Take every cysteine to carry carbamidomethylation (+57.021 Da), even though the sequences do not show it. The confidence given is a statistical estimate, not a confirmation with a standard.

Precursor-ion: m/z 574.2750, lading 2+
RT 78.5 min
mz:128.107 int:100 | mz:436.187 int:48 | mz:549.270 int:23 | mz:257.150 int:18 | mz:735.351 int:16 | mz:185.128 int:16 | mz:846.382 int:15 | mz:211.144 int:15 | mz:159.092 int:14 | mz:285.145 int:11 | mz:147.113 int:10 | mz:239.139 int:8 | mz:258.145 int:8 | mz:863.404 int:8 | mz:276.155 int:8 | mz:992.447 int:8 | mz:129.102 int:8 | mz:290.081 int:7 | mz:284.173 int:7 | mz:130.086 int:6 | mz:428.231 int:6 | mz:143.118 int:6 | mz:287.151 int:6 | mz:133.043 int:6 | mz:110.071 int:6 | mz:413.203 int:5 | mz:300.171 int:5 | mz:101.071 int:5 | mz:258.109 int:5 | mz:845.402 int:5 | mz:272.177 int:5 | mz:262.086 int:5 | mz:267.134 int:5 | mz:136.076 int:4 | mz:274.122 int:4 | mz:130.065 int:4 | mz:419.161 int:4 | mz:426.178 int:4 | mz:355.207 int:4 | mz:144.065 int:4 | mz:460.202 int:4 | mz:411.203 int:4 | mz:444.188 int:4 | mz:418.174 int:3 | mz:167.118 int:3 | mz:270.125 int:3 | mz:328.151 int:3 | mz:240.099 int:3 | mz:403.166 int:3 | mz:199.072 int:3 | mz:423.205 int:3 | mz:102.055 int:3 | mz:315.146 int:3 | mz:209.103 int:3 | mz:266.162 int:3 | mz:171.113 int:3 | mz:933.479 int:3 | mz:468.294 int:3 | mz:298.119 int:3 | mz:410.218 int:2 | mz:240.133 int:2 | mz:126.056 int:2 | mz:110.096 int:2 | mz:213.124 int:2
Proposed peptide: [Acetyl]-LEQWLCEK
Reliability: almost certain
Mods: acetylation on the N-terminus
Molecular formula: C51H78N12O16S
Precursor error: -2.2 ppm
Matched intensity: 77%
Cleavages seen: 7 of 7
Protein match: Alpha-lactalbumin (LALBA, P00709)
Residues: 134-141
Species: Homo sapiens
Order not fixed by the main ion series: none
Annotated peaks:
- a1, 128.11
- y3, 436.19
- y4, 549.27
- a2, 257.15
- y5, 735.35
- y6-NH3, 846.38
- immonium W, 159.09
- b2, 285.15
- y1, 147.11
- y2-H2O, 258.15
- y6, 863.40
- y2, 276.16
- y7, 992.45
- y1-H2O, 129.10
- internal CE, 290.08
- y1-NH3, 130.09
- internal QWL, 428.23
- internal QW-CO, 287.15
- immonium C(cam), 133.04
- b3, 413.20
- internal WL, 300.17
- immonium Q, 101.07
- internal EQ, 258.11
- y6-H2O, 845.40
- internal WL-CO, 272.18
- internal CE-CO, 262.09
- b2-H2O, 267.13
- internal LC, 274.12
- y3-NH3, 419.16
- internal EQW-H2O, 426.18
- internal WLC, 460.20
- internal EQW, 444.19
- y3-H2O, 418.17
- internal EQ-H2O, 240.10
- internal LCE, 403.17
- y6-H2O^2, 423.21
- immonium E, 102.06
- internal QW, 315.15

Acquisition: Sample from Homo sapiens. Cleavage enzyme: trypsin. MS2 fragmentation method: HCD.